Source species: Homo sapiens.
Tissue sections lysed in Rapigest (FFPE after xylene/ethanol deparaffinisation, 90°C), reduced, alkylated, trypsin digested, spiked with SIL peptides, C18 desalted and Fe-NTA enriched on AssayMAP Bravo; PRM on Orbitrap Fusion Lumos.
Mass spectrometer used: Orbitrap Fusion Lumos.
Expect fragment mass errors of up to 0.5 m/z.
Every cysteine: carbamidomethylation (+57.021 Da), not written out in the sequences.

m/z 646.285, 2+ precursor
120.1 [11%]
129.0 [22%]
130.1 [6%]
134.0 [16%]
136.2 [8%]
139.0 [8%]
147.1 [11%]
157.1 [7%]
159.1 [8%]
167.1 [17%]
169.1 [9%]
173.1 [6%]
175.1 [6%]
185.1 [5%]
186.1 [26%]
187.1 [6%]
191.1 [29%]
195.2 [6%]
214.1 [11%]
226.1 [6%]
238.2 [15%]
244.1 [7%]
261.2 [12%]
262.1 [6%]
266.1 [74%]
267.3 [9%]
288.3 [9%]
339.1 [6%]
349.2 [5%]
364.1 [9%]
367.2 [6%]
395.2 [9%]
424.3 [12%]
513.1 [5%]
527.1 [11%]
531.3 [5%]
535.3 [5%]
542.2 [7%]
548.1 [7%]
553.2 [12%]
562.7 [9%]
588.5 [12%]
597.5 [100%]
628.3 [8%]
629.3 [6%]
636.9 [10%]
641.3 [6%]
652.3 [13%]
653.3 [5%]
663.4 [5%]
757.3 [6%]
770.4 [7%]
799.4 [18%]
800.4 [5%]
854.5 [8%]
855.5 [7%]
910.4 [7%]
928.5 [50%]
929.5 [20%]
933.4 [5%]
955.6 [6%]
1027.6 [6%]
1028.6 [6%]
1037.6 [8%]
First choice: S[Phospho]PVEFVEYNK (near certain)
Mods: phosphorylation on S1; Chemical formula: C56H83N12O21P; Share of listed intensity explained: 59%; Organism: Homo sapiens; Measured neutral mass: 1290.555 Da; Order not fixed by the main ion series: none
What each peak is:
  597.5 precursor-H3PO4(2+)
  266.1 b3-H3PO4
  928.5 y7
  129.0 y1-H2O
  929.5 y7 M+1
  799.4 y6
  167.1 b2-H3PO4
  652.3 y5
  261.2 y2
  424.3 y3
  553.2 y4
  120.1 imm F
  147.1 y1
  395.2 b4-H3PO4
  562.7 y9(2+)
  364.1 b3
  136.2 imm Y
  542.2 b5-H3PO4
  910.4 y7-H2O
  770.4 b7-H3PO4
  244.1 y2-NH3
  1027.6 y8
  641.3 b6-H3PO4
  800.4 y6 M+1
  535.3 y4-H2O
  653.3 y5 M+1
  933.4 b8-H3PO4